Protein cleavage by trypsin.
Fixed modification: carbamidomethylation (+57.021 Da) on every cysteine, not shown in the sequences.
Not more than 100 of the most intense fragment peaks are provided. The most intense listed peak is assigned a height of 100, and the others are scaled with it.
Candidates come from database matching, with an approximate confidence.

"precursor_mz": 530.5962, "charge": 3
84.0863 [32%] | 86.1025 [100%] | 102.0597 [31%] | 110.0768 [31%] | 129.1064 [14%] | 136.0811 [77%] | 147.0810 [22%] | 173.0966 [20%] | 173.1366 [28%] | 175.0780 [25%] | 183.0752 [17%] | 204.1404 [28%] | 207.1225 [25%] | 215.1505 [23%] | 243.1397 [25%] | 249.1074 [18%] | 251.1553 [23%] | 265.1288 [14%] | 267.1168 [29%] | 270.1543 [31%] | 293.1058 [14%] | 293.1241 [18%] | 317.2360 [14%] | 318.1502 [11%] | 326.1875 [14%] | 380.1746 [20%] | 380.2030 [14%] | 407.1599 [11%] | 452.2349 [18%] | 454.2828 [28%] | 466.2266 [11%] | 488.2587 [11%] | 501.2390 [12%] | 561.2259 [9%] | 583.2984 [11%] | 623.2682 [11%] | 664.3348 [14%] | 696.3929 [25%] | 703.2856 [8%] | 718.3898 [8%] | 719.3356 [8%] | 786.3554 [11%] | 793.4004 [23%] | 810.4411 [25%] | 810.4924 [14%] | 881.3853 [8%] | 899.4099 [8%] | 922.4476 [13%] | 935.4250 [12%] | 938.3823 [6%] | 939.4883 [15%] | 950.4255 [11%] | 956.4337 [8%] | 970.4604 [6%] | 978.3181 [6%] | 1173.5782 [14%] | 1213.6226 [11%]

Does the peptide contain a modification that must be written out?
No, there is none to report.

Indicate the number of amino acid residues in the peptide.
14 residues in total.

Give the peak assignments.
204.1404 -> y2, 454.2828 -> y4, 583.2984 -> y5, 696.3929 -> y6, 810.4411 -> y7, 939.4883 -> y8, 1173.5782 -> y10, 175.0780 -> b2, 793.4004 -> y7-NH3, 922.4476 -> y8-NH3, 270.1543 -> b3-H2O, 147.0810 -> a2, 407.1599 -> internal YEN

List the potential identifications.
SSIEAYENLEHLGK
Assignment confidence: 99%